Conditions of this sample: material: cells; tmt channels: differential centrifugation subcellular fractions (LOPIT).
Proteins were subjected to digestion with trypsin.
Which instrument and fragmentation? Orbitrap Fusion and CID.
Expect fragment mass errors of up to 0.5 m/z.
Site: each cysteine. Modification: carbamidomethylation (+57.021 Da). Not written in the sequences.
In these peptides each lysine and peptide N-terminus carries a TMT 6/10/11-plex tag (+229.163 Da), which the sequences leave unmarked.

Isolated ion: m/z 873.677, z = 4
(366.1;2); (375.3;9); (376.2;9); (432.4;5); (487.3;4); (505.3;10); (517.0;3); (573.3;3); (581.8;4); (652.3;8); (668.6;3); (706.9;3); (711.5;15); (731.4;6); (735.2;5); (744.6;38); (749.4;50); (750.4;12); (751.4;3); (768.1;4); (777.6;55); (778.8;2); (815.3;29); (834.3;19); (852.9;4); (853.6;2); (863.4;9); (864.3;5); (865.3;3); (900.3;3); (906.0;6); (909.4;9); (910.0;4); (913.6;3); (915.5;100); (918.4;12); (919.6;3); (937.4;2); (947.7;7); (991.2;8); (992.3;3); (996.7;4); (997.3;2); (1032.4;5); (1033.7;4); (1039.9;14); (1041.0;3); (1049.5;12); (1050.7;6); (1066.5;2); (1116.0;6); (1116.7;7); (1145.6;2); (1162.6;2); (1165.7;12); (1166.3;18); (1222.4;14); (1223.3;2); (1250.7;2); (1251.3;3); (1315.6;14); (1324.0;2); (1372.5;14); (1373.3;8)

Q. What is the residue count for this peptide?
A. It has 26 residues.

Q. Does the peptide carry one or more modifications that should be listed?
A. The answer is no.

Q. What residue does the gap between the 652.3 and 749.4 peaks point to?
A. It works out to 97.1, which fits proline (P) (residue mass 97.1).

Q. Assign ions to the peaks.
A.
| m/z | ion |
|---|---|
| 376.2 | y1 +K |
| 505.3 | y2 +E |
| 652.3 | y3 +F |
| 749.4 | y4 +P |
| 375.3 | y4 2+ |
| 863.4 | y5 +N |
| 1049.5 | y7 +GE |
| 1162.6 | y8 +L |
| 581.8 | y8 2+ |
| 918.4 | b6 |
| 937.4 | b14 2+ |
| 1066.5 | b16 2+ +EE |
| 711.5 | b16 3+ |
| 1116.0 | b17 2+ +V |
| 744.6 | b17 3+ |
| 1165.7 | b18 2+ +V |
| 777.6 | b18 3+ |
| 1222.4 | b19 2+ +L |
| 815.3 | b19 3+ |
| 1250.7 | b20 2+ +G |
| 834.3 | b20 3+ |
| 1372.5 | b22 2+ +EN |
| 915.5 | b22 3+ |
| 487.3 | y2-H2O |
| 731.4 | y4-H2O |
| 1145.6 | y8-NH3 |
| 900.3 | b6-H2O |
| 750.4 | y4 M+1 |
| 864.3 | y5 M+1 |
| 919.6 | b6 M+1 |
| 1050.7 | y7 M+1 |

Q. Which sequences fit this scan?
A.
1. DAEEEDPIIEHNDHEEVVLGENPFEK: firm

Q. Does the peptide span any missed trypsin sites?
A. No site was missed.